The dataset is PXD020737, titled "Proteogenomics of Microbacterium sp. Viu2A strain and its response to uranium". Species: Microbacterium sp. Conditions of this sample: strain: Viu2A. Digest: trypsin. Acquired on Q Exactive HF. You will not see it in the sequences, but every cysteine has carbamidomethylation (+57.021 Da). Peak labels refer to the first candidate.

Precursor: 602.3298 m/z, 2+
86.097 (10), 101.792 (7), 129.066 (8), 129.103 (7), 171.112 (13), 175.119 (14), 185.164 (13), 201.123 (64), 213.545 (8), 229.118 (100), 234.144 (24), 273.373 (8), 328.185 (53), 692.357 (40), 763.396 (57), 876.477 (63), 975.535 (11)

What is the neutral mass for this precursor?
Neutral mass: 1202.645 Da; formula: (m/z − 1.00728) × 2.

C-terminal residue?
Residue: lysine (K).

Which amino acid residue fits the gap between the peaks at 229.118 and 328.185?
The gap amounts to 99.067; the matching residue is valine (V) at residue mass 99.068.

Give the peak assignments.
234.144 is y2 +SK, 692.357 is y6, 763.396 is y7 +A, 876.477 is y8 +I, 975.535 is y9 +V, 229.118 is b2 +DL, 328.185 is b3 +V, 129.103 is y1-H2O, 201.123 is a2, 86.097 is imm. L/I

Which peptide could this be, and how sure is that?
* DLVIASQKDSK - 0.90

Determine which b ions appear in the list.
b2 and b3.

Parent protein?
Carbamoyl phosphate synthase small chain (carA, A0A4Y4B5E5, Microbacterium maritypicum), residues 382 to 392.